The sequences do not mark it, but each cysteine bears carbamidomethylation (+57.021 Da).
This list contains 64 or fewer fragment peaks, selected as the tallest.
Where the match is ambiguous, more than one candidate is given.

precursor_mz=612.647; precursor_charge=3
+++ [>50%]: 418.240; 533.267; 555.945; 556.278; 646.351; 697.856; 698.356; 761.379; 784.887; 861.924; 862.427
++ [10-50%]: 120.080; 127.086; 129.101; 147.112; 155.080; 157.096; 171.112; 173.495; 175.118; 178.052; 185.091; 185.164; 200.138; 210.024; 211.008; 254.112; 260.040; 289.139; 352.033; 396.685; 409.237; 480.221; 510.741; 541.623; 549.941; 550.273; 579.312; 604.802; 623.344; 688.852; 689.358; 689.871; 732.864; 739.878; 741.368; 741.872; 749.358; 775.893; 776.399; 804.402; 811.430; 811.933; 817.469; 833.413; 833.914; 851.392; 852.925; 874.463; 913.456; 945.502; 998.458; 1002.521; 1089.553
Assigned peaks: 862.427: y18 2+ isotope, 418.240: y4, 861.924: y18 2+, 556.278: y17 3+ isotope, 784.887: y16 2+, 761.379: y7, 698.356: y14 2+ isotope, 533.267: y5, 646.351: y6, 555.945: y17 3+, 697.856: y14 2+, 1089.553: y11, 741.872: y15 2+ isotope, 741.368: y15 2+, 833.914: y17 2+ isotope, 1002.521: y10, 833.413: y17 2+, 874.463: y8, 171.112: b2, 175.118: y1, 945.502: y9, 732.864: y15-NH3 2+, 689.358: y14-H2O 2+ isotope, 688.852: y14-H2O 2+, 604.802: y12-H2O 2+, 852.925: y18-H2O 2+
Leading candidate: LGPSSPAHSGALDLDGVSR, 99%
Modified residues: none; Bonds covered: 14 of 18; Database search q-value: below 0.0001; Protein's organism: Mus musculus; Observed mass: 1834.919 Da; Order not fixed by the main ion series: P6-H8, G16-S18

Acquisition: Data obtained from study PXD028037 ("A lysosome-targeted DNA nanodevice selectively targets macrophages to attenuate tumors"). The origin of the sample is Mus musculus. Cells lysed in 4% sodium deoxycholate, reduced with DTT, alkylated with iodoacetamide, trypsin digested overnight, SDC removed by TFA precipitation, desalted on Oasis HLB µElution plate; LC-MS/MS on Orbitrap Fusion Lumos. Digestion: trypsin. Fragment spectra were generated by HCD and measured on Orbitrap Fusion Lumos.